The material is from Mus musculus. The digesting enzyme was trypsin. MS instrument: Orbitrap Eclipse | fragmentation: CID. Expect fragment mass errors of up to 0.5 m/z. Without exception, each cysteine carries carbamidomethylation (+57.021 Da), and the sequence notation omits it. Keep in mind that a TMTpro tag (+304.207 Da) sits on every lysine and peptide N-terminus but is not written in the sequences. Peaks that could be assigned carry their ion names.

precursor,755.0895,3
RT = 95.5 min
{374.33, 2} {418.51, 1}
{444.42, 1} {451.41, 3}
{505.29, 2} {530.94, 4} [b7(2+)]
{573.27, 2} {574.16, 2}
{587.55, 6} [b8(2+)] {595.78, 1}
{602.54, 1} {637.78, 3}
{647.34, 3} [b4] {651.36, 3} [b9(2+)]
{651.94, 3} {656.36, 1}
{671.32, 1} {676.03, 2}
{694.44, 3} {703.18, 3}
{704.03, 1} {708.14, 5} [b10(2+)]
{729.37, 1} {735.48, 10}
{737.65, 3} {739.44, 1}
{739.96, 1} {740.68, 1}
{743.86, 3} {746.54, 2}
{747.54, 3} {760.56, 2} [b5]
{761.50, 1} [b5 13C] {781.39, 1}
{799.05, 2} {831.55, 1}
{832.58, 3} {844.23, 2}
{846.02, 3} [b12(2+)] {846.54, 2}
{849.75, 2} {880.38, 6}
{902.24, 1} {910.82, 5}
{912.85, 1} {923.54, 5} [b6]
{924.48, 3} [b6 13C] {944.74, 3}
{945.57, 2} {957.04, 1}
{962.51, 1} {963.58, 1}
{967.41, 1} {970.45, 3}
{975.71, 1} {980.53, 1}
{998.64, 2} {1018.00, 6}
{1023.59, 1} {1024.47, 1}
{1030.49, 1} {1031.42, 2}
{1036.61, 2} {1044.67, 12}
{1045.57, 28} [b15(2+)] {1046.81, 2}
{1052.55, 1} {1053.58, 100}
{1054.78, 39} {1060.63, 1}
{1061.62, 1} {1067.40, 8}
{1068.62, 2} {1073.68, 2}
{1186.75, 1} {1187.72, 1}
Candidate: AEAAIYHLQLFEELRR
ID confidence: very strong
Alternatives: none
PTMs: only the fixed ones
Chemical formula: C97[13C]7H164N26[15N]2O28
Error: +0.9 ppm
Intensity explained: 18%
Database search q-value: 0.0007
Protein match: Pyruvate kinase PKM (Pkm, P52480)
Residues: 385-400
Protein's organism: Mus musculus